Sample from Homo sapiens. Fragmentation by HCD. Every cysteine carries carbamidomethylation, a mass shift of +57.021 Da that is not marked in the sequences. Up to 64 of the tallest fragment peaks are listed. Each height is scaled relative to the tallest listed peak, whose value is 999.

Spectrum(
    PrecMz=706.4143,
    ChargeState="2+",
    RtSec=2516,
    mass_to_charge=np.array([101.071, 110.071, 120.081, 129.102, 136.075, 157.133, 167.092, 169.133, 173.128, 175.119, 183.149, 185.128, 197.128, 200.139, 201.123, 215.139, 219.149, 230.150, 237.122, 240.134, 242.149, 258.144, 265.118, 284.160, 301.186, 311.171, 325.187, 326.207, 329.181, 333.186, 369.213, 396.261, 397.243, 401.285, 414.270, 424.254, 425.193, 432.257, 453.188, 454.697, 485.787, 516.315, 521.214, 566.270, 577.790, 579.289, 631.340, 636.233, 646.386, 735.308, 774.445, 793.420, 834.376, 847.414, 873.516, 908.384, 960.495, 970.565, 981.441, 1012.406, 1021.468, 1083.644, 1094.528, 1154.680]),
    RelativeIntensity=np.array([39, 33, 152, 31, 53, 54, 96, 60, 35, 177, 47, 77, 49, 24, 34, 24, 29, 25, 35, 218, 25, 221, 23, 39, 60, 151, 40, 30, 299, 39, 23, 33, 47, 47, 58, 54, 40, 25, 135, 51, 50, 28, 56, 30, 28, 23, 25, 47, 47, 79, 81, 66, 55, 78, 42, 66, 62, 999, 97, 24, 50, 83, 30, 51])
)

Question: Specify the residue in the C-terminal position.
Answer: R, arginine.

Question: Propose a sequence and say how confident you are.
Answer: GSIALPVQTLVSAR - 99%

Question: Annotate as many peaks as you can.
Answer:
970.565  y9
329.181  b4
258.144  b3
240.134  b3-H2O
175.119  y1
311.171  b4-H2O
1083.644  y10
774.445  y7
185.128  internal-IA
301.186  a4
169.133  internal-PV-CO
157.133  internal-IA-CO
424.254  b5-H2O
1154.680  y11
485.787  y9 2+
197.128  internal-PV
646.386  y6
873.516  y8
325.187  internal-PVQ
333.186  y3
101.071  imm. Q
173.128  internal-SI-CO
201.123  internal-SI
230.150  a3
432.257  y4
215.139  internal-TL